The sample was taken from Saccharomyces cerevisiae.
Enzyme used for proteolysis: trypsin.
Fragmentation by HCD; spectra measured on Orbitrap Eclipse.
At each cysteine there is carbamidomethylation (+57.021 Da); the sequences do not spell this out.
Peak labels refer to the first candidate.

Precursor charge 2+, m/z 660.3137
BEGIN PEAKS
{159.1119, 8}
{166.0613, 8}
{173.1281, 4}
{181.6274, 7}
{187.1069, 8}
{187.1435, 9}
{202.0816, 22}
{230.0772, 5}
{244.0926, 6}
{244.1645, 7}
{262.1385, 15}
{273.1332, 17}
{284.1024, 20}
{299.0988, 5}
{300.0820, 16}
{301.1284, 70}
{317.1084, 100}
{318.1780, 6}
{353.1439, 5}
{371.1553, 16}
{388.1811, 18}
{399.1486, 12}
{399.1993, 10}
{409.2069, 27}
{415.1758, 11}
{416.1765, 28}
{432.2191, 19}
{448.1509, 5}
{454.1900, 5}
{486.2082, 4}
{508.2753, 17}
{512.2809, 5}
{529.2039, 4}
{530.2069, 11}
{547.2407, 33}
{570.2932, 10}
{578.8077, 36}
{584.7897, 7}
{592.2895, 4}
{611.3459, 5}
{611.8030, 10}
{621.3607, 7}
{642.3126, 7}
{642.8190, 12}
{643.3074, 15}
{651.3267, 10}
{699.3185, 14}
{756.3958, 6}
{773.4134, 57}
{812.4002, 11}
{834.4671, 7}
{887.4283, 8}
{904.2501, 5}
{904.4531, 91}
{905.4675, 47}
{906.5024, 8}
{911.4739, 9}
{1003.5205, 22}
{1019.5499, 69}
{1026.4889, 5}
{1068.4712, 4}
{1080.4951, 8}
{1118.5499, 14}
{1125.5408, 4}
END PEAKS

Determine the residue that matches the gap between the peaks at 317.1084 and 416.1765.
Peak-to-peak difference 99.0681; matches valine (V), residue mass 99.0684.

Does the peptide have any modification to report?
None.

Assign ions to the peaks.
187.1069 (y(2)-17), 202.0816 (b(2)), 230.0772 (ND internal), 299.0988 (b(3)-18), 300.0820 (b(3)-17), 317.1084 (b(3)), 318.1780 (y(3)), 388.1811 (a(4)), 399.1486 (b(4)-17), 416.1765 (b(4)), 432.2191 (y(4)), 529.2039 (b(5)-18), 547.2407 (y(5)), 642.3126 (y(6)-18), 643.3074 (y(6)-17), 773.4134 (y(7)), 887.4283 (y(8)-17), 904.4531 (y(8)), 1003.5205 (y(9)), 1118.5499 (y(10))

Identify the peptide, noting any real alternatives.
SNDVMIIDNNGK
ID confidence: 99%

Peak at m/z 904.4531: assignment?
The peak at m/z 904.4531 is the ion y(8), which here means the last 8 residues (MIIDNNGK), charge 1+.

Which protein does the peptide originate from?
Pheromone-processing carboxypeptidase KEX1 (KEX1, P09620), residues 488 to 499.

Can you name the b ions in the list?
b2, b3 and b4.